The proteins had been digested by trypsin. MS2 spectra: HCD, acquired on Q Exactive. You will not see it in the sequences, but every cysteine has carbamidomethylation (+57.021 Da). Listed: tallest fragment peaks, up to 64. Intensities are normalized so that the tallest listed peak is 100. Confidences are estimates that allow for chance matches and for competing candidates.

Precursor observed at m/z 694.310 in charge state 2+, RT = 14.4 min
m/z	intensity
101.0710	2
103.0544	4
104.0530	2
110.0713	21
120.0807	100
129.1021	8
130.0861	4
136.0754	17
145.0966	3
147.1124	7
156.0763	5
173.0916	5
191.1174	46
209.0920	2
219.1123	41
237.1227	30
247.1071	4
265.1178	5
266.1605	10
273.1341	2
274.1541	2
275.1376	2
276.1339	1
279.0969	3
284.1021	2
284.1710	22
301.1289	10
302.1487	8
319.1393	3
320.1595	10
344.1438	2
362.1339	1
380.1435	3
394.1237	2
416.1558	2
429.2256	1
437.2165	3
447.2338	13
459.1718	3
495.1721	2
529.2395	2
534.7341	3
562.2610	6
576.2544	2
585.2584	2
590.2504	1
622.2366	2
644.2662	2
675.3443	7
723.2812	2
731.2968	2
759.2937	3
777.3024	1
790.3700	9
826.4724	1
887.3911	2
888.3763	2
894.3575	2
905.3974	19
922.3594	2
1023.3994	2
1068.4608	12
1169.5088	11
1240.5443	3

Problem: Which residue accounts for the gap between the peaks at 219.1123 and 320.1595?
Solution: The gap equals 101.0472 and corresponds to threonine (T), which has a residue mass of 101.0477.

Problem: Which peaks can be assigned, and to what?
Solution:
147.1124 → y1+ +K
284.1710 → y2+ +H
447.2338 → y3+ +Y
562.2610 → y4+ +D
675.3443 → y5+ +L
790.3700 → y6+ +D
905.3974 → y7+ +D
1068.4608 → y8+ +Y
534.7341 → y8++
1169.5088 → y9+ +T
585.2584 → y9++
1240.5443 → y10+ +A
219.1123 → b2+ +FA
320.1595 → b3+ +T
129.1021 → y1-H2O+
130.0861 → y1-NH3+
266.1605 → y2-H2O+
429.2256 → y3-H2O+
887.3911 → y7-H2O+
888.3763 → y7-NH3+
576.2544 → y9-H2O++
302.1487 → b3-H2O+
191.1174 → a2+
145.0966 → int. AT-CO
173.0916 → int. AT
237.1227 → int. TY-CO
247.1071 → int. TY-H2O
265.1178 → int. TY
273.1341 → int. YH-CO
279.0969 → int. YD
301.1289 → int. YH
344.1438 → int. DDL
362.1339 → int. TYD-H2O
380.1435 → int. TYD
394.1237 → int. YDD
416.1558 → int. DYH
459.1718 → int. DDLD
495.1721 → int. TYDD
529.2395 → int. LDYH
110.0713 → imm(H)
120.0807 → imm(F)
136.0754 → imm(Y)

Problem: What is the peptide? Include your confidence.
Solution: FATYDDLDYHK
Confidence: 99%

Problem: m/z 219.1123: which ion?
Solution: The ion b2+ gives the peak at m/z 219.1123; it corresponds to the first 2 residues (FA), charge 1+.

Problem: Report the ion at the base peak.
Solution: The m/z 120.0807 peak is imm(F), meaning the immonium ion of phenylalanine.

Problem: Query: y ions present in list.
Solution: y1, y2, y3, y4, y5, y6, y7, y8, y9 and y10.

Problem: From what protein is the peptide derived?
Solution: CobW/HypB/UreG nucleotide-binding domain-containing protein (COPRO5265_1089, B5Y9F3, Coprothermobacter proteolyticus), residues 171 to 181.